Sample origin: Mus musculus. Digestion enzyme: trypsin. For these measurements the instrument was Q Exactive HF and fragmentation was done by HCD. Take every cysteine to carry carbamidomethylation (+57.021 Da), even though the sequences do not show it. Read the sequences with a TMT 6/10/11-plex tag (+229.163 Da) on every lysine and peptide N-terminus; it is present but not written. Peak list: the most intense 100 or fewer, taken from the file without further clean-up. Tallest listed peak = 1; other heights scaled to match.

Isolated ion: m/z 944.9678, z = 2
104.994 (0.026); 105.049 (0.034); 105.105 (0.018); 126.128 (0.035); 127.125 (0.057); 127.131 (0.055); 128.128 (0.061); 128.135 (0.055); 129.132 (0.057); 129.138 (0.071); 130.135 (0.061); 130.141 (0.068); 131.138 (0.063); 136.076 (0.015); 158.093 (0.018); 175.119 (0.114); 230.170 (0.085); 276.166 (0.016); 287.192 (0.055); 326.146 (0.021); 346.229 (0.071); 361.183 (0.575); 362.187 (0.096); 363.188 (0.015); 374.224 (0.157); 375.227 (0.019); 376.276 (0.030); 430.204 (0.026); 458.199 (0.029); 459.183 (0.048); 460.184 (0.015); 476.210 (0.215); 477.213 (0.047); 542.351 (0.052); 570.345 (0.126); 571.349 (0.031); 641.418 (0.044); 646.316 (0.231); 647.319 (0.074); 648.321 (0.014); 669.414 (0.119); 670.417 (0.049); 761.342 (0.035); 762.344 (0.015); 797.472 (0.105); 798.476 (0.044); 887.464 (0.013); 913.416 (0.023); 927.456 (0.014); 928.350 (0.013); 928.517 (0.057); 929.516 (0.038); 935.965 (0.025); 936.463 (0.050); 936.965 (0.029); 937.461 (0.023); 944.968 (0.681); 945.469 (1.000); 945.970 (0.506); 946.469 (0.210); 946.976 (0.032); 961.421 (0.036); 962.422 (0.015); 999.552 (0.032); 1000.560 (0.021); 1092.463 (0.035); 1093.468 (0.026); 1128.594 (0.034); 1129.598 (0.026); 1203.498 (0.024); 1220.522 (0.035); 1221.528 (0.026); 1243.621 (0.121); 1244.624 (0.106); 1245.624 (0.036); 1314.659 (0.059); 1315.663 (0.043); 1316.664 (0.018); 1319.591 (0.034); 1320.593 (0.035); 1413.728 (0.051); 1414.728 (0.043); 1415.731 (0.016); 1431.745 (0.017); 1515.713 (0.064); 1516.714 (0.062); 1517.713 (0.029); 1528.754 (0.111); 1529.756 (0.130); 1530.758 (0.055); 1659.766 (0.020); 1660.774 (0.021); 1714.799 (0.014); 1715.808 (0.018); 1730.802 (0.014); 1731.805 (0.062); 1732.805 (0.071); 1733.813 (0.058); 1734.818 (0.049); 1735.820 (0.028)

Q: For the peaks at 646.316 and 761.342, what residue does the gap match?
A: Observed 115.026, residue mass 115.027, matched to aspartate (D).

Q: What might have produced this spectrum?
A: GSPVVQMAEDAVDGER [high, 99%]

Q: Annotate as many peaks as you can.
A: 126.13 -> tag reporter, 127.13 -> tag reporter, 127.13 -> tag reporter, 128.13 -> tag reporter, 128.14 -> tag reporter, 129.13 -> tag reporter, 129.14 -> tag reporter, 130.14 -> tag reporter, 130.14 -> tag reporter, 131.14 -> tag reporter, 158.09 -> y_1-NH3, 175.12 -> y_1, 230.17 -> whole tag, 287.19 -> b_1, 346.23 -> a_2, 361.18 -> y_3, 362.19 -> y_3 13C, 363.19 -> y_3 13C2, 374.22 -> b_2, 375.23 -> b_2 13C, 458.20 -> y_4-H2O, 459.18 -> y_4-NH3, 460.18 -> int(QMAE), 476.21 -> y_4, 477.21 -> y_4 13C, 542.35 -> a_4, 570.35 -> b_4, 571.35 -> b_4 13C, 641.42 -> a_5, 646.32 -> y_6, 647.32 -> y_6 13C, 648.32 -> y_6 13C2, 669.41 -> b_5, 670.42 -> b_5 13C, 761.34 -> y_7, 762.34 -> y_7 13C, 797.47 -> b_6, 798.48 -> b_6 13C, 928.52 -> b_7, 929.52 -> b_7 13C, 935.97 -> p-H2O++, 936.46 -> p-NH3++, 936.97 -> p-NH3++ 13C, 937.46 -> p-NH3++ 13C2, 944.97 -> p++, 945.47 -> p++ 13C, 945.97 -> p++ 13C2, 946.47 -> p++ 13C3, 961.42 -> y_9, 962.42 -> y_9 13C, 999.55 -> b_8, 1000.56 -> b_8 13C, 1092.46 -> y_10, 1093.47 -> y_10 13C, 1128.59 -> b_9, 1129.60 -> b_9 13C, 1203.50 -> y_11-NH3, 1220.52 -> y_11, 1221.53 -> y_11 13C, 1243.62 -> b_10, 1244.62 -> b_10 13C, 1245.62 -> b_10 13C2, 1314.66 -> b_11, 1315.66 -> b_11 13C, 1316.66 -> b_11 13C2, 1319.59 -> y_12, 1320.59 -> y_12 13C, 1413.73 -> b_12, 1414.73 -> b_12 13C, 1415.73 -> b_12 13C2, 1515.71 -> y_14, 1516.71 -> y_14 13C, 1517.71 -> y_14 13C2, 1528.75 -> b_13, 1529.76 -> b_13 13C, 1530.76 -> b_13 13C2

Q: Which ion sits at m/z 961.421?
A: You are looking at y_9 at m/z 961.421, which corresponds to the last 9 residues (AEDAVDGER), charge 1+.